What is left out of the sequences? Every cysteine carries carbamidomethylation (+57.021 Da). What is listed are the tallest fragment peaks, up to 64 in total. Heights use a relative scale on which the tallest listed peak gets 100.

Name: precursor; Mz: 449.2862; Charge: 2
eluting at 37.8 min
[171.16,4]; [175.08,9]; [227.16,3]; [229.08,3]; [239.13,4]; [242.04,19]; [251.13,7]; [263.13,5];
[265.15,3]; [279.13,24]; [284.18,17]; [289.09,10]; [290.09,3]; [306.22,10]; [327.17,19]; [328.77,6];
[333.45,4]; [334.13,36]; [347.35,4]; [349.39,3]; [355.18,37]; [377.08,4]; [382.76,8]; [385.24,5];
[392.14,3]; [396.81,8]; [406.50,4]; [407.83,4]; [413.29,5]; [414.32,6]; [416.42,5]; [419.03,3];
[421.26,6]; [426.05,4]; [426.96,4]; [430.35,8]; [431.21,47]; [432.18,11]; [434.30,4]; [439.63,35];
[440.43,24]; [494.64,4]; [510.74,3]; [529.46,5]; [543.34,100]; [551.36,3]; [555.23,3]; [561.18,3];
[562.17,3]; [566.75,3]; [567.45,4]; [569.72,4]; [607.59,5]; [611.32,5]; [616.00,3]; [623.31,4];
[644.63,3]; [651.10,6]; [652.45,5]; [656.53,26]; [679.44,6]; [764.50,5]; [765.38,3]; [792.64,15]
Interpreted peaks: 347.35 -> y3 | 543.34 -> y5 | 656.53 -> y6 | 242.04 -> b3 | 355.18 -> b4 | 551.36 -> b6 | 679.44 -> b7 | 792.64 -> b8 | 434.30 -> b5-H2O | 327.17 -> a4
Shortlist: {"AGILPVKIS": "90%"}
PTMs: none
Formula: C42H76N10O11
Theoretical neutral mass: 896.5695 Da
Explained intensity: 36%
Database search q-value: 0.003
Taxon: Bacillus subtilis
Order not fixed by the main ion series: A1-I3, P5-V6

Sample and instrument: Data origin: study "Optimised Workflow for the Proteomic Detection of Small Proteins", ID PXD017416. The sample was obtained from Bacillus subtilis subsp. subtilis str. 168. Protease for the digest: trypsin. Ion dissociation was performed by CID. Fragment masses are of low resolution, good to about 0.5 m/z.